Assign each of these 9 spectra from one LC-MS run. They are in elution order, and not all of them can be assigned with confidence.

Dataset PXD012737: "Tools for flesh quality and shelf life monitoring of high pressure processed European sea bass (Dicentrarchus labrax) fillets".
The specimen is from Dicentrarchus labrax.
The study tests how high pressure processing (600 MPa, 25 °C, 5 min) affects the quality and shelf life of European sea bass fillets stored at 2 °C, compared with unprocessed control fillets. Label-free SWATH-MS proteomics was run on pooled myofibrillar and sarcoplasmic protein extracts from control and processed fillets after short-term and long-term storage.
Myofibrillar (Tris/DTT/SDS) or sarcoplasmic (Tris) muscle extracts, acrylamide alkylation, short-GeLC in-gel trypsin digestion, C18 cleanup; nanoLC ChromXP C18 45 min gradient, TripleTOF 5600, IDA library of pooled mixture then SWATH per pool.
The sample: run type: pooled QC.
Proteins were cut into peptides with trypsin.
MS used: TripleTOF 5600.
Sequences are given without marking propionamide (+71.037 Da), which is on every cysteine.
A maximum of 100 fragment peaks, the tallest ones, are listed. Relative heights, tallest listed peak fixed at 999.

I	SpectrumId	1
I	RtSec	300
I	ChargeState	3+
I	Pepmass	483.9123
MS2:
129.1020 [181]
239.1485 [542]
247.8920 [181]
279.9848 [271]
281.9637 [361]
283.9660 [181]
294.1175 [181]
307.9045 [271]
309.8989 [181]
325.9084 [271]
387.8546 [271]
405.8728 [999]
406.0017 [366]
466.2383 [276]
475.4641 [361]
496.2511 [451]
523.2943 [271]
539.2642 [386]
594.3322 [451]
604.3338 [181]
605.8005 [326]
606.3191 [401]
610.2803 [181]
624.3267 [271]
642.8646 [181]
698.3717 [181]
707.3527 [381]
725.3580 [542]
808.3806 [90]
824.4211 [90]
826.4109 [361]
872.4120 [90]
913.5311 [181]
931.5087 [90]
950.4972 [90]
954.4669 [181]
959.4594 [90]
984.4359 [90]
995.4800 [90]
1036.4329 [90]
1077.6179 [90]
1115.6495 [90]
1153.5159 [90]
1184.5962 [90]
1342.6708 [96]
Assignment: HASTVQTMAGYRK
How sure: likely, 80%
Annotation: 725.3580 = b7 | 496.2511 = b5 | 594.3322 = y5 | 707.3527 = b7-H2O | 826.4109 = y7 | 523.2943 = y4 | 129.1020 = y1-H2O | 954.4669 = y8 | 984.4359 = b10

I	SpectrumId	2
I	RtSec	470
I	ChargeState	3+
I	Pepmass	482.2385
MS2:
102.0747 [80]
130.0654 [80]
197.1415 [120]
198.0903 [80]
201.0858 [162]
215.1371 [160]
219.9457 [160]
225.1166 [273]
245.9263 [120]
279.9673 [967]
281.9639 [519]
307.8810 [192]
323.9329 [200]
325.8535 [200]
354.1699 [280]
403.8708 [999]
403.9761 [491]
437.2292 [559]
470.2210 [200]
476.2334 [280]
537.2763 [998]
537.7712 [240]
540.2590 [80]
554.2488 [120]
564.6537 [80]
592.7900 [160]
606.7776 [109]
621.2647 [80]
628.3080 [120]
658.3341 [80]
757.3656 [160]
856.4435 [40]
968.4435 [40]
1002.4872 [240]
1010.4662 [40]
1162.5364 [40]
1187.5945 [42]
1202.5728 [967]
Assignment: ELEAEVEGEQRR
How sure: very likely, 90%
Modifications: none
Formula: C58H97N19O24
Error: -1.2 ppm
Annotation: 537.2763 = y9++ | 1202.5728 = y10 | 437.2292 = y7++ | 354.1699 = b3-H2O | 476.2334 = parent-H2O+++ | 1002.4872 = y8 | 201.0858 = int. EA | 215.1371 = a2 | 592.7900 = y10-H2O++ | 757.3656 = y6-NH3 | 554.2488 = b5-H2O | 628.3080 = y5-NH3 | 658.3341 = y11++ | 856.4435 = y7-NH3

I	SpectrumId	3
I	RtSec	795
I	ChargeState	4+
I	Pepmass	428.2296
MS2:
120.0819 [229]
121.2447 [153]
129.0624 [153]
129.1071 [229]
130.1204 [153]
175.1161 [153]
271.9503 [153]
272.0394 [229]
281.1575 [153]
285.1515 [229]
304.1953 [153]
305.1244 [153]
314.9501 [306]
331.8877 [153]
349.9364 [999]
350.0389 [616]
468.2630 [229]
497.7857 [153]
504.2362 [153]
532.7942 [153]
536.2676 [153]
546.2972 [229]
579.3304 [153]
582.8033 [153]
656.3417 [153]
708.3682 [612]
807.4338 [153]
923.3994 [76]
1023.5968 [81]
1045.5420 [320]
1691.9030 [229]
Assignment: not identified

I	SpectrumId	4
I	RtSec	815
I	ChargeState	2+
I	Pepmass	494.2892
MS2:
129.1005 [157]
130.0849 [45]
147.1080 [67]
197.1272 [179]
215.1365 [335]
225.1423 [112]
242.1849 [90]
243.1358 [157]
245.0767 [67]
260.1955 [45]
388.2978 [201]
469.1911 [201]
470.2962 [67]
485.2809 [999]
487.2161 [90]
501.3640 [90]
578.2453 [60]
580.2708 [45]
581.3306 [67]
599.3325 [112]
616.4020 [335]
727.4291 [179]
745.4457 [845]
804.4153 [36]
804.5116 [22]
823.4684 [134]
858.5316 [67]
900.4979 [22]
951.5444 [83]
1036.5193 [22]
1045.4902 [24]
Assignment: EIEDLKIK
How sure: likely, 70%
Runners-up: EIEDLKLK, long shot, 15%
Annotation for the first candidate: 485.2809 = parent-H2O++ | 745.4457 = y6 | 215.1365 = a2 | 616.4020 = y5 | 388.2978 = y3 | 469.1911 = b4-H2O | 727.4291 = y6-H2O | 243.1358 = b2 | 823.4684 = b7-H2O | 242.1849 = y2-H2O | 245.0767 = int. ED | 470.2962 = int. DLKI | 858.5316 = y7 | 130.0849 = y1-NH3 | 260.1955 = y2

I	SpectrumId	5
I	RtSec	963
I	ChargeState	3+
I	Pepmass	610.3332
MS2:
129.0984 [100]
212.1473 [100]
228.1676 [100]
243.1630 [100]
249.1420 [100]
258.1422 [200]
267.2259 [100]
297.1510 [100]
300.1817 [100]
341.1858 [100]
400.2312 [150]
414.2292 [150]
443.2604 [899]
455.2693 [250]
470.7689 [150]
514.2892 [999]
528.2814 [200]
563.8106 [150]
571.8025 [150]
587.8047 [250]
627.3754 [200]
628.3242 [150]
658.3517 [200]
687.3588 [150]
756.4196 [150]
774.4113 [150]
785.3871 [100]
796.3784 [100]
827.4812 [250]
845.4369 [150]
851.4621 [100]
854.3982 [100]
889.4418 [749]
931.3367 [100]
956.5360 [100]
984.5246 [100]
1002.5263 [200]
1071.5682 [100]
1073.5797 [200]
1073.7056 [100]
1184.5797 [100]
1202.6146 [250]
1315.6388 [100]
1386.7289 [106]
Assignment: no confident match

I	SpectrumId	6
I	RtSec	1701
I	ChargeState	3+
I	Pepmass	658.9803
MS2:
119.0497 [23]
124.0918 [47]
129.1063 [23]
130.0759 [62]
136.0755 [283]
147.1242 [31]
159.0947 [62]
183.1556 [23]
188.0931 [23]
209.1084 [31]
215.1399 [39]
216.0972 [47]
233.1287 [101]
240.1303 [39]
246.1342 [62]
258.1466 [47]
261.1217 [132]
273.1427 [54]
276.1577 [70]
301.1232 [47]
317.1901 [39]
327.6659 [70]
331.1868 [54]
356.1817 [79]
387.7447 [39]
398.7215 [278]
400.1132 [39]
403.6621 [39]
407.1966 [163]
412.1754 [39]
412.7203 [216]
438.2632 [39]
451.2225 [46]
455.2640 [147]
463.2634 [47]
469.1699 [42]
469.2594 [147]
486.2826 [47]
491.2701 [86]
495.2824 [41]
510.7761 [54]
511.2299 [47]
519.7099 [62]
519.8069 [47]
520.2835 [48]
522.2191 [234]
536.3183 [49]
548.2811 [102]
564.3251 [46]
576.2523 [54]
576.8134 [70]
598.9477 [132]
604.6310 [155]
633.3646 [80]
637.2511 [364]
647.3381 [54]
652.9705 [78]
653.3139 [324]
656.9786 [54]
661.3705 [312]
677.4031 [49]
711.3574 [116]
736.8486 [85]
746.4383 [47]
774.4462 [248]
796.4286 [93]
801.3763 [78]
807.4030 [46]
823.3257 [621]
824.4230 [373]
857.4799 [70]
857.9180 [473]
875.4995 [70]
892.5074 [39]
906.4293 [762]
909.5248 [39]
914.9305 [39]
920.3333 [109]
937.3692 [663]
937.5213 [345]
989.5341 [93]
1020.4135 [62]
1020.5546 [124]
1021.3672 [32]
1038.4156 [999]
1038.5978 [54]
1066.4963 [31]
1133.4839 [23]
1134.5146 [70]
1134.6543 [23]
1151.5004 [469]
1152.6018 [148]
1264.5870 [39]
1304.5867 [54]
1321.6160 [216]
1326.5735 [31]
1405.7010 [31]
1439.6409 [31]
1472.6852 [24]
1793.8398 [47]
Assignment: none found

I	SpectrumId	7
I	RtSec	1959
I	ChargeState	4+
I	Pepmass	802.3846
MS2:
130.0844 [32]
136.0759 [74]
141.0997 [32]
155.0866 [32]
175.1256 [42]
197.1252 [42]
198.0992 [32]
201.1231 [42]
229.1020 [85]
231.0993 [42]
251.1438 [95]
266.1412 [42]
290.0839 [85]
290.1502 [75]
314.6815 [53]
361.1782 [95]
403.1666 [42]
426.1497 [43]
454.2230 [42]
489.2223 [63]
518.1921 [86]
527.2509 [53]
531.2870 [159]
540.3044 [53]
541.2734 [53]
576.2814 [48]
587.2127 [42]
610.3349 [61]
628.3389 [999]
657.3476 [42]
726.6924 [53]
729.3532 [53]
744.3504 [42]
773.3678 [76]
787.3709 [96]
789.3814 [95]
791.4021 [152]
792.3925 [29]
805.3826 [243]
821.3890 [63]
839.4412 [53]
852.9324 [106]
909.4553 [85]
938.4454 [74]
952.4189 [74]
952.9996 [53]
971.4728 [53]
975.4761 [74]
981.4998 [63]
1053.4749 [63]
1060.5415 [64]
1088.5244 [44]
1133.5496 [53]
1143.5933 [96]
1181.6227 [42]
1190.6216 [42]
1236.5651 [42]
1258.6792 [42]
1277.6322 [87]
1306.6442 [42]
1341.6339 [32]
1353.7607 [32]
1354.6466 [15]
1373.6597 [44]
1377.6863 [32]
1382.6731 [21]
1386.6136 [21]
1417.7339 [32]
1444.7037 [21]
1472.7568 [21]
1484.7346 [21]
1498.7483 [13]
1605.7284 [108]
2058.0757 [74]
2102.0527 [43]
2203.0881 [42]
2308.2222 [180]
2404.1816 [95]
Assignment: SLPYPYVSHPHHSPYLPSYHNNTGGQTR
How sure: long shot, 20%
Runners-up: TCGGGVSSSIRHCDSPRPTIGGKYCLGER, long shot, 5%
Annotation for the first candidate: 787.3709 = b20+++ | 136.0759 = Imm-Y | 938.4454 = b16++ | 1373.6597 = b24++ | 201.1231 = b2 | 1444.7037 = y13 | 1484.7346 = b13-H2O

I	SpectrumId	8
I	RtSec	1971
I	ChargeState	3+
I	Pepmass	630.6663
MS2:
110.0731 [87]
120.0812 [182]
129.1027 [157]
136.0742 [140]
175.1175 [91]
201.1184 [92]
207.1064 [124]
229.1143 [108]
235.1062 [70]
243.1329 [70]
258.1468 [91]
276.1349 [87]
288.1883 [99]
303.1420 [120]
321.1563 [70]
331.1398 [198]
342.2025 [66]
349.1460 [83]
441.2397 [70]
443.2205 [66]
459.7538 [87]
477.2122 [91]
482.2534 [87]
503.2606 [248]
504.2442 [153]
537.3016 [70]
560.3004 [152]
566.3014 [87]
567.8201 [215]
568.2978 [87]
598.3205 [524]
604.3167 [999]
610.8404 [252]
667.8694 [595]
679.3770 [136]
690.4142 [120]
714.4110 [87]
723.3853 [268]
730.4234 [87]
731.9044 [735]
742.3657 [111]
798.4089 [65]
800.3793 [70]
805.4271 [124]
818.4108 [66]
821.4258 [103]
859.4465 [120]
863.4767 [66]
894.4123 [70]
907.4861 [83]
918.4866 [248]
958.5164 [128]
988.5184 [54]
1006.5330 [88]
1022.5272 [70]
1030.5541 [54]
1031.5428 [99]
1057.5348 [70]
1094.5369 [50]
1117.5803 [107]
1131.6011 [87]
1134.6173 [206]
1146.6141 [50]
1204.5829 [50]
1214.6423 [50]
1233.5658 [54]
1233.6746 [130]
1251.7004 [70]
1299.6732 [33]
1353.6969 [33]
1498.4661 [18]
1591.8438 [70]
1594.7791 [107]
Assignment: no peptide assigned

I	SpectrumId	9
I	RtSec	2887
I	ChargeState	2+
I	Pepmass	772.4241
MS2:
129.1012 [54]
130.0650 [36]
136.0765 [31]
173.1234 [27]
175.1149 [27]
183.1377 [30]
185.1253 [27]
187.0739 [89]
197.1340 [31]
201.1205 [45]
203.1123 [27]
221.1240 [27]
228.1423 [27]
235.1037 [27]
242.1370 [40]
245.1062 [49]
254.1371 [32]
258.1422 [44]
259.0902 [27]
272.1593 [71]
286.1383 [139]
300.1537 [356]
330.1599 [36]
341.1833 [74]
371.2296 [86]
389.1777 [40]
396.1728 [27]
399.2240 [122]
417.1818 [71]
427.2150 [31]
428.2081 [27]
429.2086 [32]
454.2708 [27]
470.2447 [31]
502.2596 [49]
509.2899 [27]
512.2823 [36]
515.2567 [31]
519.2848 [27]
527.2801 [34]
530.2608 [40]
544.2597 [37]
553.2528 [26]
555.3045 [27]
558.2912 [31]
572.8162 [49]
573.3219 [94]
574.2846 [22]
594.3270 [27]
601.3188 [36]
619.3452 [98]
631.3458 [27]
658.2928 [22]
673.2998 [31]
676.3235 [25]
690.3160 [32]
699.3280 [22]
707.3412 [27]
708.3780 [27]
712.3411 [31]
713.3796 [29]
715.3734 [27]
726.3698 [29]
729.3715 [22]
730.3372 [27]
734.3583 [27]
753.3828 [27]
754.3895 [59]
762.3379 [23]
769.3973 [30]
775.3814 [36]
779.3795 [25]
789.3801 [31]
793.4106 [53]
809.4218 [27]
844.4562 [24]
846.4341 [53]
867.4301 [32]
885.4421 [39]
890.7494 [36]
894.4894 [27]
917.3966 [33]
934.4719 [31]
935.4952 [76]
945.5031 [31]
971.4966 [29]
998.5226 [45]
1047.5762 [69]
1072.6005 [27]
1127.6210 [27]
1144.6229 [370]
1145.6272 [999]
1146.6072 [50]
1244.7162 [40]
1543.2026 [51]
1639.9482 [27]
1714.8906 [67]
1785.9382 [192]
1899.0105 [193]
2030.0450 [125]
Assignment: no peptide assigned
Several fragments fit a peptide of similar m/z: GELVPLDTVLDMIK/2 at m/z 771.92, with 300.1537 = b3 | 399.2240 = b4 | 619.3452 = y5 | 1047.5762 = y9 | 1144.6229 = y10